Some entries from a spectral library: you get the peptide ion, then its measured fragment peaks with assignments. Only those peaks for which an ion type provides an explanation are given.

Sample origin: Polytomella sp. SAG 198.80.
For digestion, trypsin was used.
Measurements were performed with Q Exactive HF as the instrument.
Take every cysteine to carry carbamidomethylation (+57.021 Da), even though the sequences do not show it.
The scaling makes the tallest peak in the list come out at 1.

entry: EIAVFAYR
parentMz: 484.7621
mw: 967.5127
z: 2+
mz_array: [120.081,136.075,175.119,215.139,225.122,243.133,296.159,314.171,321.155,338.179,392.188,395.226,409.219,431.260,539.258,556.286,655.353,726.391]
intensity_array: [0.03,0.03,0.04,0.14,0.02,0.07,0.04,0.02,0.02,0.02,0.02,0.01,0.11,0.01,0.04,0.78,0.31,1.00]
ion: ["imm. F","imm. Y","y1","a2","b2-H2O","b2","b3-H2O","b3","y2-NH3","y2","y3-NH3","b4-H2O","y3","int(IAVF)","y4-NH3","y4","y5","y6"]
ID confidence: almost certain, 99%

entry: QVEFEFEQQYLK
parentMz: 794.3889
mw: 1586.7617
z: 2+
mz_array: [120.080,129.102,136.076,147.113,200.139,228.135,340.150,357.177,423.260,551.321,615.285,679.370,785.381,808.421,955.485,1084.536,1147.524,1231.583,1310.585,1360.633]
intensity_array: [0.09,0.08,0.08,0.07,0.12,0.06,0.05,0.05,0.07,0.09,0.09,0.15,0.26,0.22,0.44,0.49,0.21,0.81,0.23,1.00]
ion: ["imm. F","y1-H2O","imm. Y","y1","a2","b2","b3-NH3","b3","y3","y4","b5-H2O","y5","parent-H2O++","y6","y7","y8","b9-H2O","y9","b10-H2O","y10"]
ID confidence: almost certain, 99%